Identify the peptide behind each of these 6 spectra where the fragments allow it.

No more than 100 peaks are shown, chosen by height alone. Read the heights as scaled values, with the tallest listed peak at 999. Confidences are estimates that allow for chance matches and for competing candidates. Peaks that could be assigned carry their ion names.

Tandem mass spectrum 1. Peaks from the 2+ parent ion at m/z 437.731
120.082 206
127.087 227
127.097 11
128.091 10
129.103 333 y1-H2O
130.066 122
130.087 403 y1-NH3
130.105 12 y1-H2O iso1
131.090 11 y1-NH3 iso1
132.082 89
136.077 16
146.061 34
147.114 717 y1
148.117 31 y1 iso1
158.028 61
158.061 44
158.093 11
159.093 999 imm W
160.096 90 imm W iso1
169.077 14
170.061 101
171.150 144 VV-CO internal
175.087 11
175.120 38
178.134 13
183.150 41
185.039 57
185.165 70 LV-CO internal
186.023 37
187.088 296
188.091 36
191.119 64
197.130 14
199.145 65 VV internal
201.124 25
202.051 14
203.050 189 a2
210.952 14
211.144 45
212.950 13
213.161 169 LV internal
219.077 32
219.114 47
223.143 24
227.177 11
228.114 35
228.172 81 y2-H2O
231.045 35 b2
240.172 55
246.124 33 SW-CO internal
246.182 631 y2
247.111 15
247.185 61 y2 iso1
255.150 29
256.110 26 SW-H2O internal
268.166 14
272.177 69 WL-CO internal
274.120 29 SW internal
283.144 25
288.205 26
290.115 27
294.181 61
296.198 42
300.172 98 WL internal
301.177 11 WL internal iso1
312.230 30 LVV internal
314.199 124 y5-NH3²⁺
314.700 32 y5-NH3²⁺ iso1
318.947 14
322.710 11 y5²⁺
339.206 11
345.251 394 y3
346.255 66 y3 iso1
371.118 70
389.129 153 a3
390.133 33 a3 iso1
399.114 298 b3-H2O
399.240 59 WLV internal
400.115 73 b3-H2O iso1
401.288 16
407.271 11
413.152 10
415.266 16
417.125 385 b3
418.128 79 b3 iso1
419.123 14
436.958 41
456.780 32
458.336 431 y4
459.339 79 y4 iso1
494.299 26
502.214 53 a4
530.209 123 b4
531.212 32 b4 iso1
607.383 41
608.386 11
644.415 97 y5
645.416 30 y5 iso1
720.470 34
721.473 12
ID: C(+39.99)SWLVVK
Certainty: 65%

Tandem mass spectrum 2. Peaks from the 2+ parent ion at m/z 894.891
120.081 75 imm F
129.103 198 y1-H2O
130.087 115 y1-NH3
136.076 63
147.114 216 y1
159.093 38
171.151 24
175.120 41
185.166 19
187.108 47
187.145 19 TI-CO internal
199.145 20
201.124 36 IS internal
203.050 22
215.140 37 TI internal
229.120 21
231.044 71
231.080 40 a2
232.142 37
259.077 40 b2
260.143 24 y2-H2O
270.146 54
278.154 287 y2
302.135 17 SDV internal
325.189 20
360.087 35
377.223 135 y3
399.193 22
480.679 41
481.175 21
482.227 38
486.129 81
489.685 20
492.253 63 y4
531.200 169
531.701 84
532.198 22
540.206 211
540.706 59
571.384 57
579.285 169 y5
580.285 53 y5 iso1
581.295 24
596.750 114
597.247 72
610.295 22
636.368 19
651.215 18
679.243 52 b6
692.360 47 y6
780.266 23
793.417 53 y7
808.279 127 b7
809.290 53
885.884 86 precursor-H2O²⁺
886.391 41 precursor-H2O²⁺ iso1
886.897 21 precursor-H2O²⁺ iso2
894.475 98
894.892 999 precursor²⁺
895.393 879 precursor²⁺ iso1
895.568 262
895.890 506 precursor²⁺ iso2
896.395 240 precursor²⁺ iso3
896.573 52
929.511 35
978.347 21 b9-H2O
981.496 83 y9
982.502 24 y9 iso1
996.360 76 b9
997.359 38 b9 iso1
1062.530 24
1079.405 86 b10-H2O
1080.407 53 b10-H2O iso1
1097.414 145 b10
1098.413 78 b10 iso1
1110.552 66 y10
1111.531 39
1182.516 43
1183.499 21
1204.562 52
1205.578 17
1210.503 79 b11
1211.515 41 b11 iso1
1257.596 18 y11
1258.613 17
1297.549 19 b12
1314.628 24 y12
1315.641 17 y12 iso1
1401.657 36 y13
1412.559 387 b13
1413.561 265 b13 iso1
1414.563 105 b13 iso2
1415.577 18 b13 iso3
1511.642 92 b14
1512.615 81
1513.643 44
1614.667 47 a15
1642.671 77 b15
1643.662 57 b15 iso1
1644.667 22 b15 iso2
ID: M(+15.99)E(-18.01)ESGFESTTISDVMK
Certainty: 75%
Alternatives: M(+15.99)EE(-18.01)SGFESTTISDVMK (15%)

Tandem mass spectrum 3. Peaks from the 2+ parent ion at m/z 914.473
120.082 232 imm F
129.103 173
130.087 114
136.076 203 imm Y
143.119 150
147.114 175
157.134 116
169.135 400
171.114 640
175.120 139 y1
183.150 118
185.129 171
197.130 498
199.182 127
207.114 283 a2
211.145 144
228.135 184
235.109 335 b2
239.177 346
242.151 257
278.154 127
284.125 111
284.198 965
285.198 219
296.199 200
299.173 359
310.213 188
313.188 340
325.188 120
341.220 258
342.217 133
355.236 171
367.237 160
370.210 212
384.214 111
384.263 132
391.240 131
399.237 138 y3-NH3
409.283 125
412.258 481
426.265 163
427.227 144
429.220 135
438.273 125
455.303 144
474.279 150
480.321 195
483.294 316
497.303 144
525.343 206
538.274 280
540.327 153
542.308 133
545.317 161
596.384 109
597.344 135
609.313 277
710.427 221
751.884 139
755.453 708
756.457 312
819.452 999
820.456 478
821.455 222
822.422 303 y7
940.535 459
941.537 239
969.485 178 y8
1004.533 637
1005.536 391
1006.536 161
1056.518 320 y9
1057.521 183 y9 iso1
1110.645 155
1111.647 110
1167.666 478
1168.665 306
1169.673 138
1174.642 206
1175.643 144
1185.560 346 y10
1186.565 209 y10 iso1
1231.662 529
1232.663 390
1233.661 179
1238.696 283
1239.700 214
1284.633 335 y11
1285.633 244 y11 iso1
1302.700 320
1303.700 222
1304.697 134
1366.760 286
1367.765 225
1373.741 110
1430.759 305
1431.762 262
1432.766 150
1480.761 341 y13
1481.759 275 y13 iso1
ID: AYLPVVESFGFS(+27.99)SQLR
Certainty: 35%
Alternatives: AYLPVVESFGFSS(+27.99)QLR (35%)

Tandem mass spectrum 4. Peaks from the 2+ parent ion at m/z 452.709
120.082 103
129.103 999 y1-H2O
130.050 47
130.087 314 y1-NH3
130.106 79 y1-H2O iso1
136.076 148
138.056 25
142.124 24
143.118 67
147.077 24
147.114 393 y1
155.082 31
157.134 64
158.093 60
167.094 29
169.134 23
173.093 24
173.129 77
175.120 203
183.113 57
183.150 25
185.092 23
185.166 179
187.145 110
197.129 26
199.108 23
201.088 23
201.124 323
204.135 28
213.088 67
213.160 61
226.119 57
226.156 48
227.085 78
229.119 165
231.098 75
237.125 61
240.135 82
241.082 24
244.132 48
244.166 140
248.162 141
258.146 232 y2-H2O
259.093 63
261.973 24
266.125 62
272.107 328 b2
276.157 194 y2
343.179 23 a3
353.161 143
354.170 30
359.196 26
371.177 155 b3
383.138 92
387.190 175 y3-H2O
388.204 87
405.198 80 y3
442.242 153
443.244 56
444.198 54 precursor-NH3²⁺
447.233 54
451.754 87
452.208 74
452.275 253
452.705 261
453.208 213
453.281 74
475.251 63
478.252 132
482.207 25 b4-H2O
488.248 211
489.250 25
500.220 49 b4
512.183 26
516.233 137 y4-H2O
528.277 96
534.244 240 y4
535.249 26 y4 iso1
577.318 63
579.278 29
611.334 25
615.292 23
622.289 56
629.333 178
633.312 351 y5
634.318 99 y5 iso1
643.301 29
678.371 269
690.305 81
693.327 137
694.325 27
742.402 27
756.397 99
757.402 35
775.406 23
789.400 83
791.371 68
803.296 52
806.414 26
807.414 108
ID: C(+39.99)KVEEEK
Certainty: 75%

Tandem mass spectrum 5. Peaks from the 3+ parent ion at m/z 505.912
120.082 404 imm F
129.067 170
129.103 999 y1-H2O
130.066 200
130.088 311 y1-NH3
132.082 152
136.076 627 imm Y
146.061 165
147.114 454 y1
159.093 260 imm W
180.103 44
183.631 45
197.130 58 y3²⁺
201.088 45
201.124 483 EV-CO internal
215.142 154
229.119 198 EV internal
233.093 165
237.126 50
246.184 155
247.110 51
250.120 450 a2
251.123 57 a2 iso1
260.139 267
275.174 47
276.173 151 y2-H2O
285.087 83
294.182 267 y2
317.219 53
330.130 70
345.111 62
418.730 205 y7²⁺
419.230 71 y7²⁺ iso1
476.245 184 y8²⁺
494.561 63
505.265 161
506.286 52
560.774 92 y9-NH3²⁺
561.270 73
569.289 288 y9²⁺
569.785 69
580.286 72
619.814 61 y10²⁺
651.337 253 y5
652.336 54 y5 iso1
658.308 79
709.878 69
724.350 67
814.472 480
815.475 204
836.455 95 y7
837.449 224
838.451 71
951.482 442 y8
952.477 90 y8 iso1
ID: NYTWDGKEEVFK
Certainty: 99%

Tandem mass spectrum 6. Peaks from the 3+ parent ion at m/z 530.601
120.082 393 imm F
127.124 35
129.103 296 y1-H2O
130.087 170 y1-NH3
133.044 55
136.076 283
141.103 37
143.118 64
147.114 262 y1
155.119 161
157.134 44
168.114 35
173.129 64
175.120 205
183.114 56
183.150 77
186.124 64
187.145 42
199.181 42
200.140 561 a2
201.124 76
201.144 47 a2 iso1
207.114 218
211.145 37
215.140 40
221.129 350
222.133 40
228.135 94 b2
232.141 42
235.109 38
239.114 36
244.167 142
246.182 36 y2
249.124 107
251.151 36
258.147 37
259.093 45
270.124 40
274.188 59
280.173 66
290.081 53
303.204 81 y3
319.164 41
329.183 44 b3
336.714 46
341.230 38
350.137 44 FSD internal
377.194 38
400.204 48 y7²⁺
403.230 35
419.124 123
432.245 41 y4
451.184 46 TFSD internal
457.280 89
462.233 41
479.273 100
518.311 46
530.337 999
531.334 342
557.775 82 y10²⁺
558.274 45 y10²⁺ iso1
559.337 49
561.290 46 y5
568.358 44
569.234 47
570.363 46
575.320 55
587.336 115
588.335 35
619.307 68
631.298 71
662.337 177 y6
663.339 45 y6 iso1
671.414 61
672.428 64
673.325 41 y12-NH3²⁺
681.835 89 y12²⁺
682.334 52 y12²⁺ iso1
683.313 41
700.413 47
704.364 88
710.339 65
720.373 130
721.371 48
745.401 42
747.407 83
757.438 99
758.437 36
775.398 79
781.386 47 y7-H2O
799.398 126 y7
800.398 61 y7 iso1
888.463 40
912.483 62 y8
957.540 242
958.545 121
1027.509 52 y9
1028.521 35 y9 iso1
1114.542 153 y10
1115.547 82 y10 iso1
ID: (+57.02)-AVTFSDLHTEEGVK
Certainty: 70%

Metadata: The sample comes from Arabidopsis thaliana. The sample was digested using trypsin. Measured on Q Exactive.